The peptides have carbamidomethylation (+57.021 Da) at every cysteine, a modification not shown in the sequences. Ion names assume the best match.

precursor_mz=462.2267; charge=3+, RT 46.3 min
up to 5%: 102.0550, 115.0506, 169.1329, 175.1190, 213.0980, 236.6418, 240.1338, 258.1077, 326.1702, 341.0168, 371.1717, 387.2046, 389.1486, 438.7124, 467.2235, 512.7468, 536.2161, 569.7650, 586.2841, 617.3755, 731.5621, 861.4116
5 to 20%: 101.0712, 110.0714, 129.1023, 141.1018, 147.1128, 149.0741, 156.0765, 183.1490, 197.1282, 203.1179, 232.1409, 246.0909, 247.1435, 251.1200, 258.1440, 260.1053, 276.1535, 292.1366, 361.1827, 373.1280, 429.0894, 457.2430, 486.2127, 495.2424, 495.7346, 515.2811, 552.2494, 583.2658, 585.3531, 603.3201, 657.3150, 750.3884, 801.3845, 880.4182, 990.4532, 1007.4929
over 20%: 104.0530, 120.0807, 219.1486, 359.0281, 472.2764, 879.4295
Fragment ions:
  175.12 y1
  232.14 y2
  361.18 y3
  603.32 y4
  750.39 y5
  879.43 y6
  1007.49 y7
  569.77 y8^2+
  247.14 b2
  512.75 b7^2+
  861.41 y6-H2O
  990.45 y7-NH3
  495.24 y7-H2O^2+
  495.73 y7-NH3^2+
  219.15 a2
  258.11 internal QE
  260.11 internal MQ
  389.15 internal MQE
  536.22 internal FMQE
  101.07 immonium Q
  102.06 immonium E
  104.05 immonium M
  120.08 immonium F
Putative peptide: VFMQEFK(+114.04)EGR (secure)
PTMs: a diglycine remnant of ubiquitin on K7
Chemical formula: C61H93N17O18S
Mass error: -1.6 ppm
Matched intensity: 52%
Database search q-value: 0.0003
Precursor neutral mass: 1383.658 Da

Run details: Biological source: Mus musculus. Recorded for this sample: material: macrophages; treatment: interleukin-4; extract: K-ε-GG ubiquitin remnant peptide enrichment. The digesting enzyme was trypsin. Mass spectrometer Q Exactive, fragmentation HCD.